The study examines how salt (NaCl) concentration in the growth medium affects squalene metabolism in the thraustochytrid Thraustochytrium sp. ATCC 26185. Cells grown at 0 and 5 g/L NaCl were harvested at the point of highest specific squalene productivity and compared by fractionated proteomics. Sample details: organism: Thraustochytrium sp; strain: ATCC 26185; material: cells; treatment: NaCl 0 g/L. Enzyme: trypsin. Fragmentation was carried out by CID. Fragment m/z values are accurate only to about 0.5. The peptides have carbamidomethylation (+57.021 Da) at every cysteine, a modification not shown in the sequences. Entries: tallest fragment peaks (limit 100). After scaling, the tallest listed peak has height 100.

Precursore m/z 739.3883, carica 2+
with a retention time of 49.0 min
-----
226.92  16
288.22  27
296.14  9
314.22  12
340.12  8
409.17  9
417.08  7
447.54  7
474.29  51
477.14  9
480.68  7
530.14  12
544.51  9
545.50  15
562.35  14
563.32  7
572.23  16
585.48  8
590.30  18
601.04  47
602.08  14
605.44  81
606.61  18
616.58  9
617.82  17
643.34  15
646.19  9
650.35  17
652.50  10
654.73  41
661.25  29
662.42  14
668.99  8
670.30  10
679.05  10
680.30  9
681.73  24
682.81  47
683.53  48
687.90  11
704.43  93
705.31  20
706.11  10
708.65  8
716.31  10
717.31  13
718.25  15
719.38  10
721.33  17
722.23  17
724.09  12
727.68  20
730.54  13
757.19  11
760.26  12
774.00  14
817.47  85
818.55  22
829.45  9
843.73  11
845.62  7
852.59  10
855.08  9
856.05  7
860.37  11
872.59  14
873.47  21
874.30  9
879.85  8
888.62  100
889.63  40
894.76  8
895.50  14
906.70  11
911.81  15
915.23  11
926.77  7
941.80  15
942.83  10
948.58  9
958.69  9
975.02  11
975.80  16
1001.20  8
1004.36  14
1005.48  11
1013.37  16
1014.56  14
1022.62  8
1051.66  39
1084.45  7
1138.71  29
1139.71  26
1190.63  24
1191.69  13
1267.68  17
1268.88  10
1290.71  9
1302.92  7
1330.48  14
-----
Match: LPESYAIVMGEIR
ID confidence: secure
Modified residues: none | Calculated mass: 1476.7647 Da | Error: -1.8 ppm | Cleavages seen: 10 of 12 | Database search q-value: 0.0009 | Order taken from the database: G10-E11, I12-R13
What each peak is: 288.22 = y2 | 340.12 = b3 | 409.17 = b4-H2O or y7++ | 474.29 = y4 | 562.35 = a5 | 572.23 = b5-H2O | 590.30 = b5 | 605.44 = y5 | 606.61 = y5 isotope | 643.34 = b6-H2O | 682.81 = y12++ | 704.43 = y6 | 705.31 = y6 isotope | 730.54 = prec-H2O++ | 817.47 = y7 | 818.55 = y7 isotope | 845.62 = a8 | 873.47 = b8 | 874.30 = b8 isotope | 888.62 = y8 | 889.63 = y8 isotope | 1051.66 = y9 | 1138.71 = y10 | 1139.71 = y10 isotope | 1190.63 = b11 | 1191.69 = b11 isotope | 1267.68 = y11